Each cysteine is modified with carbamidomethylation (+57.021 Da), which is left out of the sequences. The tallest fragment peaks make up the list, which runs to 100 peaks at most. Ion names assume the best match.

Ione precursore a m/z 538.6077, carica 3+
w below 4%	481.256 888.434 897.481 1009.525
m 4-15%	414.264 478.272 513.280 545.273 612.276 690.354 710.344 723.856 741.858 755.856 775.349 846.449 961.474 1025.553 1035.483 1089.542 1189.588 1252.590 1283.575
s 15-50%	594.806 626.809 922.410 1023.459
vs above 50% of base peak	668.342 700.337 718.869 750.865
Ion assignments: 478.272 = y4, 690.354 = y6, 846.449 = y7, 961.474 = y8, 1089.542 = y9, 545.273 = y9++, 1252.590 = y10, 626.809 = y10++, 700.337 = y11++, 750.865 = y12++, 897.481 = y8-CH4SO, 594.806 = y10-CH4SO++, 668.342 = y11-CH4SO++, 718.869 = y12-CH4SO++, 741.858 = y12-H2O++
Best candidate: ITFYQDRPDIM[Oxidation]AK
P(correct): 0.99
Elemental formula: C72H112N18O22S
Calculated mass: 1612.7919 Da
Error: +5.8 ppm
Cleavages seen: 8 of 12
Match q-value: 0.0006
Residues whose order the peaks leave open: P8-D9, I10-K13

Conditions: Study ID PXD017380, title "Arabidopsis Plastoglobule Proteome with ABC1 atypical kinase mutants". Sample origin: Arabidopsis thaliana. Proteins were digested with trypsin. The instrument used was Q Exactive.